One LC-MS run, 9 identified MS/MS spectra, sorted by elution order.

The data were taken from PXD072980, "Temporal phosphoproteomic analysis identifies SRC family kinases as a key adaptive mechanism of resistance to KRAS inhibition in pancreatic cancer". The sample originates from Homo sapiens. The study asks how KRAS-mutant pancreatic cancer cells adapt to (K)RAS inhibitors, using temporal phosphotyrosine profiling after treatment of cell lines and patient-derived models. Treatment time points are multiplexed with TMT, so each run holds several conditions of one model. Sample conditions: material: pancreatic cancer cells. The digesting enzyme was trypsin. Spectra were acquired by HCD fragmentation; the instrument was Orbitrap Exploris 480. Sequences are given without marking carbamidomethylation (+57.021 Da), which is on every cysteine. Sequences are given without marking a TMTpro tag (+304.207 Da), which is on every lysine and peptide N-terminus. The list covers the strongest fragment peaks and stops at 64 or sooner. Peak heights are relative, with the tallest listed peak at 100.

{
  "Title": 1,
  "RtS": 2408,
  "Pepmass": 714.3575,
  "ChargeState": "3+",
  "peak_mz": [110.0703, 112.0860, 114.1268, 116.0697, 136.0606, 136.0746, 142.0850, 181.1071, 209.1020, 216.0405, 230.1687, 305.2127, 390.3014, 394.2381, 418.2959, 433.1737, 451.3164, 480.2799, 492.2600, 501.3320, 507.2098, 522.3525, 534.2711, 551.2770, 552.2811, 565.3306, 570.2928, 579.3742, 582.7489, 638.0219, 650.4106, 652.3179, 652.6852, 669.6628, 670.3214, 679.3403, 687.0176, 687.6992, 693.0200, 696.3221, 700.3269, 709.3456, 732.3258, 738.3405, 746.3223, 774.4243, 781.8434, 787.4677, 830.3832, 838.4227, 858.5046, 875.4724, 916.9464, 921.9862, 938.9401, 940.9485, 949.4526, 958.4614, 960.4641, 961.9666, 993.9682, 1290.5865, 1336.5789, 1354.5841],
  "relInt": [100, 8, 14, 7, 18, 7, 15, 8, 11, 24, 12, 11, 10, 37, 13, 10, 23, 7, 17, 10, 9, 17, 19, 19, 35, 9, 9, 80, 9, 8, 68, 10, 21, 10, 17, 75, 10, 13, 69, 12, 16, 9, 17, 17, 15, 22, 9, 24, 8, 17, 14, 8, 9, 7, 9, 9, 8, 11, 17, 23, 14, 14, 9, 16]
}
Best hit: LM(ox)TGDTY(ph)TAHAGAK
Posterior probability: 99%
Not ruled out: none close
Modified residues: oxidation on M2 and phosphorylation on Y7; Intensity explained: 56%; Backbone bonds with an ion: 11 of 13; Observed mass: 2140.051 Da
Marked peaks: 110.0703 (immonium H); 136.0746 (immonium Y); 181.1071 (internal AH-CO); 209.1020 (internal AH); 216.0405 (immonium Y(ph)); 305.2127 (tag ion); 390.3014 (a1); 394.2381 (y5++); 418.2959 (b1); 451.3164 (y1); 480.2799 (y7++); 501.3320 (b2-CH4SO); 522.3525 (y2); 565.3306 (b2); 579.3742 (y3); 650.4106 (y4); 652.3179 (y9++); 693.0200 (precursor-CH4SO+++); 738.3405 (y11++); 746.3223 (b10++); 774.4243 (b5-CH4SO); 781.8434 (b11++); 787.4677 (y5); 838.4227 (b5); 858.5046 (y6); 875.4724 (b6-CH4SO); 1290.5865 (b9-CH4SO); 1336.5789 (b9-H2O); 1354.5841 (b9)

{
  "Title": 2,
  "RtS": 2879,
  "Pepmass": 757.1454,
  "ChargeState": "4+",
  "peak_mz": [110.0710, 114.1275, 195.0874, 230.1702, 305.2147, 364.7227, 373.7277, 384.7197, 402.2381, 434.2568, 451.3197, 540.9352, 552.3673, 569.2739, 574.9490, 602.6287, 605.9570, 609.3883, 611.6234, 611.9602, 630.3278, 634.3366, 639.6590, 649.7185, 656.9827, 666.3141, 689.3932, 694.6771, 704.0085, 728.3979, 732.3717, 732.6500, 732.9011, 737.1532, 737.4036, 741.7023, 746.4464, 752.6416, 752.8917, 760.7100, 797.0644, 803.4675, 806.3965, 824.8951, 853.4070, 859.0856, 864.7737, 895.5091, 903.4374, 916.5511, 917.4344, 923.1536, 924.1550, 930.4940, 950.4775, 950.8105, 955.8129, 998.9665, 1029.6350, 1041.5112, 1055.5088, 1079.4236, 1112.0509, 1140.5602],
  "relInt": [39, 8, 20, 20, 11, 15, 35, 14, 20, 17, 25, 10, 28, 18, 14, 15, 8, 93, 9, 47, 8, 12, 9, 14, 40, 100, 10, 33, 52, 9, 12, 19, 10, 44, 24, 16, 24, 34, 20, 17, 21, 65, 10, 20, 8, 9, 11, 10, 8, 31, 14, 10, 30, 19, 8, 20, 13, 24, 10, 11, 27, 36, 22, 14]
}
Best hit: EAEY(ph)SDKHGQYLIGHGTK
Posterior probability: 99%
Not ruled out: none close
Modified residues: phosphorylation on Y4; Intensity explained: 70%; Backbone bonds with an ion: 13 of 17; Organism: Homo sapiens; Observed mass: 3024.552 Da
Marked peaks: 110.0710 (immonium H); 195.0874 (internal HG); 305.2147 (tag ion); 364.7227 (y4-H2O++); 373.7277 (y4++); 402.2381 (y5++); 434.2568 (b1); 451.3197 (y1); 552.3673 (y2); 569.2739 (b9+++); 609.3883 (y3); 611.9602 (b10+++); 634.3366 (b3); 649.7185 (y12+++); 666.3141 (b11+++); 689.3932 (y10++); 704.0085 (b12+++); 732.6500 (precursor-H3PO4++++); 732.9011 (precursor-H3PO4++++ M+1); 741.7023 (b13+++); 746.4464 (y4); 752.6416 (precursor-H2O++++); 752.8917 (precursor-NH3++++); 760.7100 (b14+++); 803.4675 (y5); 806.3965 (b15+++); 824.8951 (b8++); 853.4070 (b9++); 859.0856 (b17+++); 864.7737 (y17+++); 916.5511 (y6); 917.4344 (b10++); 998.9665 (b11++); 1029.6350 (y7); 1055.5088 (b12++); 1079.4236 (b6); 1112.0509 (b13++); 1140.5602 (b14++)

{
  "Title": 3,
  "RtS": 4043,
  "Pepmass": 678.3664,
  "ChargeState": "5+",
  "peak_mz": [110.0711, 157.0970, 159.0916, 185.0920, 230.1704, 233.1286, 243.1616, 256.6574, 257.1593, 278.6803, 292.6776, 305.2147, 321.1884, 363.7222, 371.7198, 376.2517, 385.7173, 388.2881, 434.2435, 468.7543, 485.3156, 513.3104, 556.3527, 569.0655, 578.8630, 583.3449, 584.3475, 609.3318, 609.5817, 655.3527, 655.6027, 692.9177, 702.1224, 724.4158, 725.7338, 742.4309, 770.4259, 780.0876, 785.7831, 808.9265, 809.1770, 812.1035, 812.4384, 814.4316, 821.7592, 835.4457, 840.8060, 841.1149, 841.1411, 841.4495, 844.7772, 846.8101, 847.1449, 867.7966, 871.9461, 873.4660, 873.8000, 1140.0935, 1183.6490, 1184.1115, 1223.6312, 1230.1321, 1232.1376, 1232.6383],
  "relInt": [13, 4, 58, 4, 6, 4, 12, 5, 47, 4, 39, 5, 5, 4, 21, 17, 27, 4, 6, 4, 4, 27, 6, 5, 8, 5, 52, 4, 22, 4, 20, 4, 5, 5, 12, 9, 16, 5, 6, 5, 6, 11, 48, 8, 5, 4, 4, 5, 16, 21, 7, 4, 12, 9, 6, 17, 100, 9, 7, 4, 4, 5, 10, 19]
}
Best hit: AHAGEKPYGCSECGKAFSSK
Posterior probability: 90%
Not ruled out: none close
Modified residues: only the fixed ones; Intensity explained: 27%; Backbone bonds with an ion: 5 of 19; Organism: Homo sapiens; Observed mass: 3386.796 Da
Marked peaks: 110.0711 (immonium H); 257.1593 (b2++); 292.6776 (b3++); 305.2147 (tag ion); 321.1884 (b4++); 376.2517 (b1); 485.3156 (a2); 513.3104 (b2); 556.3527 (a3); 584.3475 (b3); 873.4660 (y15+++)

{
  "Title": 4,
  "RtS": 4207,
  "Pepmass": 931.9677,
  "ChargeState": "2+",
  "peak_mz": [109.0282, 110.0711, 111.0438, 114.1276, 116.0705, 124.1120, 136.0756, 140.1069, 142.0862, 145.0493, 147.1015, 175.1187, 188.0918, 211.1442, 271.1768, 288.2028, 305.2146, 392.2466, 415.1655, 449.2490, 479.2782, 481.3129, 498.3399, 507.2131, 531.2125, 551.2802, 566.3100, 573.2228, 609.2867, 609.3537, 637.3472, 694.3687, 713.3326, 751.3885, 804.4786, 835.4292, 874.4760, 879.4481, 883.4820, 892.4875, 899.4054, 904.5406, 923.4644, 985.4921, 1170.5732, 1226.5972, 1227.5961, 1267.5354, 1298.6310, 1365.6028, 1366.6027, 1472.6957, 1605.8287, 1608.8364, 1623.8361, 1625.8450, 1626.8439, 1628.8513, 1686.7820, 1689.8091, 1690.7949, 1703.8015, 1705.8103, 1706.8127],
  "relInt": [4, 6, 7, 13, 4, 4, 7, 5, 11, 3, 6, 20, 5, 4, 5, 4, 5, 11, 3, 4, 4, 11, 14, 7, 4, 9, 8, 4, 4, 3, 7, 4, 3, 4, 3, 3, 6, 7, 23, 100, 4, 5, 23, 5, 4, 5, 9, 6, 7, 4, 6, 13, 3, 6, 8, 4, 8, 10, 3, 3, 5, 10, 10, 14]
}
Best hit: SSSAGGQGSY(ph)VPLLR
Posterior probability: 95%
Not ruled out: none close
Modified residues: phosphorylation on Y10; Intensity explained: 28%; Backbone bonds with an ion: 10 of 14; Organism: Homo sapiens; Observed mass: 1861.921 Da
Marked peaks: 136.0756 (immonium Y); 175.1187 (y1); 271.1768 (y2-NH3); 288.2028 (y2); 305.2146 (tag ion); 392.2466 (b1); 479.2782 (b2); 481.3129 (y4-NH3); 498.3399 (y4); 566.3100 (b3); 609.3537 (a4); 637.3472 (b4); 694.3687 (b5); 751.3885 (b6); 879.4481 (b7); 923.4644 (precursor-NH3++); 1226.5972 (y11); 1365.6028 (b11); 1366.6027 (b11 M+1)

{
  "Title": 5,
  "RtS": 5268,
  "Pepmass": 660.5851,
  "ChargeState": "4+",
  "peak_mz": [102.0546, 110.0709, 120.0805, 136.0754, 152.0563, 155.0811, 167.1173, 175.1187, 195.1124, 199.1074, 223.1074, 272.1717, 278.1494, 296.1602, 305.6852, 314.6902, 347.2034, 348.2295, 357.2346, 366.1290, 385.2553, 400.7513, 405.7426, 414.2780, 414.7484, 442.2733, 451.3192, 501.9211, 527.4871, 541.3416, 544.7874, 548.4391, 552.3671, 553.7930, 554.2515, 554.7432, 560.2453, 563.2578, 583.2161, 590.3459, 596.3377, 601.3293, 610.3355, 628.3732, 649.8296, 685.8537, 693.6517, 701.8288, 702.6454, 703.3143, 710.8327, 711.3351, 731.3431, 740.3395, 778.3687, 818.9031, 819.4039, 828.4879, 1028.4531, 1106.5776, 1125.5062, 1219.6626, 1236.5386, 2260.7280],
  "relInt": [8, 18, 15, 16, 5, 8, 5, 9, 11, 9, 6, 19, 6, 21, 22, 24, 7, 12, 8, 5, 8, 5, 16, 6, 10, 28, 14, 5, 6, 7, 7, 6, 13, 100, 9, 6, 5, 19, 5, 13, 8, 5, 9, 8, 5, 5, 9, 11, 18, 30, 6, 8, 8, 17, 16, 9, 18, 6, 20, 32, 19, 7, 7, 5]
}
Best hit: HVSISYDIPPTPGNTY(ph)QIPR
Posterior probability: 99%
Not ruled out: none close
Modified residues: phosphorylation on Y16; Intensity explained: 64%; Backbone bonds with an ion: 11 of 19; Organism: Homo sapiens; Observed mass: 2638.311 Da
Marked peaks: 110.0709 (immonium H); 136.0754 (immonium Y); 155.0811 (internal PG); 167.1173 (internal PP-CO); 175.1187 (y1); 195.1124 (internal PP); 199.1074 (internal PT); 272.1717 (y2); 278.1494 (internal PPT-H2O); 296.1602 (internal PPT); 305.6852 (b3-H2O++); 314.6902 (b3++); 366.1290 (internal SYD); 385.2553 (y3); 405.7426 (b5-H2O++); 414.2780 (a1); 414.7484 (b5++); 442.2733 (b1); 541.3416 (b2); 544.7874 (b7-H2O++); 553.7930 (b7++); 554.2515 (y9-H2O++); 554.7432 (y9-NH3++); 563.2578 (y9++); 601.3293 (b8-H2O++); 610.3355 (b8++); 628.3732 (b3); 701.8288 (y12-H2O++); 710.8327 (y12++); 711.3351 (y12++ M+1); 828.4879 (b5); 1028.4531 (y8); 1106.5776 (b7); 1125.5062 (y9); 1219.6626 (b8)

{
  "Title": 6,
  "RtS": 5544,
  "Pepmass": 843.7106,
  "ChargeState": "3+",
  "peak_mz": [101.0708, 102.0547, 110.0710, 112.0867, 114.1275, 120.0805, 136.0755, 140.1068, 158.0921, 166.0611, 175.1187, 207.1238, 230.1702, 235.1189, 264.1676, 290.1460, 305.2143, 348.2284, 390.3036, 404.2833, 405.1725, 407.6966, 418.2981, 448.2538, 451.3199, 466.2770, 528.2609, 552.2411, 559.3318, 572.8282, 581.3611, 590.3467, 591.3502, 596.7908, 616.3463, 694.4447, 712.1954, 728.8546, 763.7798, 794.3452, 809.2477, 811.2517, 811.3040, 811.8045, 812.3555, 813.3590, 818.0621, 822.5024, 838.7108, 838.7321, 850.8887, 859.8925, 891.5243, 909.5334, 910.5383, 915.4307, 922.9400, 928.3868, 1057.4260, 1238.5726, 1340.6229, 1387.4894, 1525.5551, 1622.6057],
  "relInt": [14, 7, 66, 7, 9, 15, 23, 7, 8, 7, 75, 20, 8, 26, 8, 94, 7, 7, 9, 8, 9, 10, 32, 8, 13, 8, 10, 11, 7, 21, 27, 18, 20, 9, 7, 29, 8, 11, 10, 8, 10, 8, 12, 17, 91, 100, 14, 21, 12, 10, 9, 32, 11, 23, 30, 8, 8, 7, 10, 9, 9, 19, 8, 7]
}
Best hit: LYLQSPHSY(ph)EDPYFDDR
Posterior probability: 95%
Not ruled out: none close
Modified residues: phosphorylation on Y9; Intensity explained: 54%; Backbone bonds with an ion: 10 of 16; Organism: Homo sapiens; Observed mass: 2528.110 Da
Marked peaks: 101.0708 (immonium Q); 102.0547 (immonium E); 110.0710 (immonium H); 112.0867 (immonium R-NH3); 120.0805 (immonium F); 136.0755 (immonium Y); 158.0921 (y1-NH3); 175.1187 (y1); 207.1238 (internal PH-CO); 235.1189 (internal PH); 290.1460 (y2); 305.2143 (tag ion); 390.3036 (a1); 405.1725 (y3); 418.2981 (b1); 552.2411 (y4); 581.3611 (b2); 694.4447 (b3); 794.3452 (y6-H2O); 809.2477 (internal PHSY(ph)ED); 812.3555 (y6); 822.5024 (b4); 891.5243 (b5-H2O); 909.5334 (b5)

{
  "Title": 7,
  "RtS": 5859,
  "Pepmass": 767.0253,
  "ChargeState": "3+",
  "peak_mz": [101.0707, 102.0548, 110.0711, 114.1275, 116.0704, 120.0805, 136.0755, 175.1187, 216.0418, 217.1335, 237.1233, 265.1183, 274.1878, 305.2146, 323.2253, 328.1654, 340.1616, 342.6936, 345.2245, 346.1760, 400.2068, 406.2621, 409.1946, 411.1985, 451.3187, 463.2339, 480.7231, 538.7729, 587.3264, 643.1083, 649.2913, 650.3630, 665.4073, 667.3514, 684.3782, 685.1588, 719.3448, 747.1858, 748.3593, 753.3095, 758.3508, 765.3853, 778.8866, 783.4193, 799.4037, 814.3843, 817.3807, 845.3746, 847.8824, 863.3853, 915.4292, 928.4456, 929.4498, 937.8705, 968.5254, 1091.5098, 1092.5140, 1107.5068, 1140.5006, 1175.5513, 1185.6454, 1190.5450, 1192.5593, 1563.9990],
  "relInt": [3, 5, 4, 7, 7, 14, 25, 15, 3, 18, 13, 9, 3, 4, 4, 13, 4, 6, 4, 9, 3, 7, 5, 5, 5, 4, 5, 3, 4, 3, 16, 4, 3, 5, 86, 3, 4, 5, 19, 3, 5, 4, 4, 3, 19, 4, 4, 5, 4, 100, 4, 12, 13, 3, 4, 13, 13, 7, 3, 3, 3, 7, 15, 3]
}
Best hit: TY(ph)VDPFTYEDPNQAVR
Posterior probability: 99%
Not ruled out: none close
Modified residues: phosphorylation on Y2; Intensity explained: 79%; Backbone bonds with an ion: 13 of 15; Organism: Homo sapiens; Observed mass: 2298.054 Da
Marked peaks: 101.0707 (immonium Q); 102.0548 (immonium E); 120.0805 (immonium F); 136.0755 (immonium Y); 175.1187 (y1); 216.0418 (immonium Y(ph)); 237.1233 (internal TY-CO); 265.1183 (internal TY); 274.1878 (y2); 305.2146 (tag ion); 328.1654 (internal PFT-H2O); 340.1616 (internal PNQ); 342.6936 (y6++); 345.2245 (y3); 346.1760 (internal PFT); 400.2068 (y7++); 406.2621 (b1); 411.1985 (internal PNQA); 587.3264 (y5); 649.2913 (b2); 667.3514 (y6-NH3); 684.3782 (y6); 748.3593 (b3); 753.3095 (internal PFTYED); 799.4037 (y7); 817.3807 (y14-NH3++); 845.3746 (b4-H2O); 863.3853 (b4); 928.4456 (y8); 929.4498 (y8 M+1); 1091.5098 (y9); 1092.5140 (y9 M+1); 1107.5068 (b6); 1190.5450 (b7-H2O); 1192.5593 (y10)

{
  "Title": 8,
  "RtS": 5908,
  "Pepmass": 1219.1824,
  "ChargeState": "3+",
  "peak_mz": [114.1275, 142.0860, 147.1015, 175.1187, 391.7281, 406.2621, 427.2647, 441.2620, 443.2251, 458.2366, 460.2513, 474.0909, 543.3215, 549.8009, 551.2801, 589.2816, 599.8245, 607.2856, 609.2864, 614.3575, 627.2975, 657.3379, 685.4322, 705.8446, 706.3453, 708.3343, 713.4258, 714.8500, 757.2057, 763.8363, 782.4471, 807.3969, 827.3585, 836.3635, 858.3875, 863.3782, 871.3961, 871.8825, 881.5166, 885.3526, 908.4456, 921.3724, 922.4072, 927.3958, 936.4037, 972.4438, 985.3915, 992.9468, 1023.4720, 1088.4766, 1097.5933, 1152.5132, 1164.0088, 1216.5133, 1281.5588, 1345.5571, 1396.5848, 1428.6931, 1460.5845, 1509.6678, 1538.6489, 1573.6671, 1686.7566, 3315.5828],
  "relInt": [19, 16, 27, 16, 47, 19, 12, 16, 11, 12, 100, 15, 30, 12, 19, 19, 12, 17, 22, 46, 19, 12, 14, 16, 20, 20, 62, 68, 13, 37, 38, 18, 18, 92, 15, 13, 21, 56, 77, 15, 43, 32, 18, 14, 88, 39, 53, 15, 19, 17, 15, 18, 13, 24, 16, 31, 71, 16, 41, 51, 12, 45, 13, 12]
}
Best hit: THAVS(ph)VSETDDY(ph)AEIIDEEDTYTM(ox)PSTR
Posterior probability: 99%
Not ruled out: none close
Modified residues: phosphorylation on S5, phosphorylation on Y12 and oxidation on M24; Intensity explained: 80%; Backbone bonds with an ion: 17 of 27; Organism: Homo sapiens; Observed mass: 3654.525 Da
Marked peaks: 175.1187 (y1); 391.7281 (b5-H3PO4++); 406.2621 (b1); 441.2620 (b6-H3PO4++); 443.2251 (y4-NH3); 460.2513 (y4); 474.0909 (internal DDY(ph)); 543.3215 (b2); 589.2816 (y5-H2O); 599.8245 (b9-H3PO4++); 607.2856 (y5); 614.3575 (b3); 657.3379 (b10-H3PO4++); 685.4322 (a4); 708.3343 (y6); 713.4258 (b4); 714.8500 (b11-H3PO4++); 763.8363 (b11++); 782.4471 (b5-H3PO4); 807.3969 (y7-CH4SO); 836.3635 (b12-H3PO4++); 871.3961 (y7); 871.8825 (b13-H3PO4++); 881.5166 (b6-H3PO4); 885.3526 (b12++); 908.4456 (y8-CH4SO); 936.4037 (b14-H3PO4++); 972.4438 (y8); 985.3915 (b14++); 992.9468 (b15-H3PO4++); 1023.4720 (y9-CH4SO); 1097.5933 (b8-H3PO4); 1152.5132 (y10-CH4SO); 1216.5133 (y10); 1281.5588 (y11-CH4SO); 1345.5571 (y11); 1396.5848 (y12-CH4SO); 1428.6931 (b11-H3PO4); 1460.5845 (y12); 1509.6678 (y13-CH4SO); 1573.6671 (y13); 1686.7566 (y14)

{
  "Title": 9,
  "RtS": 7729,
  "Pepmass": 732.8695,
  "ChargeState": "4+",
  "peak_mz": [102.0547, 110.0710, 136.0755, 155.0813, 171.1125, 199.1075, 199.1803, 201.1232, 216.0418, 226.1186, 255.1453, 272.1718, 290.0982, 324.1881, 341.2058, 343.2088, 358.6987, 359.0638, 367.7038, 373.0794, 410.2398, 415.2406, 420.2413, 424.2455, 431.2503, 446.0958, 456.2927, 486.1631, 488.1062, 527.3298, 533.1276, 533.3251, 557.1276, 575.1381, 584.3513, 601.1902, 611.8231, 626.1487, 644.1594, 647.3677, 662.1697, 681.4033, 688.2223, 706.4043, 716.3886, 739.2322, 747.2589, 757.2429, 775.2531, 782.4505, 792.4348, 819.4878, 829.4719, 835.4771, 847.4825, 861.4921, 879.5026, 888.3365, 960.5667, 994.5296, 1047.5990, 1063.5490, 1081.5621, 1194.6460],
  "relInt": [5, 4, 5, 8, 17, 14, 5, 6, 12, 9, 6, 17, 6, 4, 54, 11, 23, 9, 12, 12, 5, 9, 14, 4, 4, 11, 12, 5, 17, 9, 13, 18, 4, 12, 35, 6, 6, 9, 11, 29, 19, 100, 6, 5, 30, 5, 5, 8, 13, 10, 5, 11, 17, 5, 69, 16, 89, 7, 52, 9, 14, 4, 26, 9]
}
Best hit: DLNSLISSDY(ph)ELLSDPTPGALAPR
Posterior probability: 85%
Not ruled out: DLNSLISS(ph)DYELLSDPTPGALAPR [15%]
The peaks do not settle the modification site.
Modified residues: phosphorylation on Y10; Intensity explained: 83%; Backbone bonds with an ion: 17 of 23; Organism: Homo sapiens; Observed mass: 2927.449 Da
Marked peaks (best match): 102.0547 (immonium E); 136.0755 (immonium Y); 155.0813 (internal PG); 171.1125 (internal PT-CO); 199.1075 (internal PT); 201.1232 (internal SL); 216.0418 (immonium Y(ph)); 226.1186 (internal PGA); 255.1453 (y2-NH3); 272.1718 (y2); 290.0982 (internal SSD); 341.2058 (y7++); 343.2088 (y3); 359.0638 (internal DY(ph)); 373.0794 (internal Y(ph)E); 410.2398 (internal PGALA); 420.2413 (b1); 431.2503 (y9-H2O++); 446.0958 (internal SDY(ph)); 456.2927 (y4); 486.1631 (internal Y(ph)EL); 488.1062 (internal DY(ph)E); 527.3298 (y5); 533.1276 (internal SSDY(ph)); 533.3251 (b2); 575.1381 (internal SDY(ph)E); 584.3513 (y6); 601.1902 (internal DY(ph)EL); 647.3677 (b3); 681.4033 (y7); 716.3886 (b4-H2O); 782.4505 (y8); 819.4878 (a5); 829.4719 (b5-H2O); 847.4825 (b5); 861.4921 (y9-H2O); 879.5026 (y9); 960.5667 (b6); 994.5296 (y10); 1047.5990 (b7); 1063.5490 (y11-H2O); 1081.5621 (y11); 1194.6460 (y12)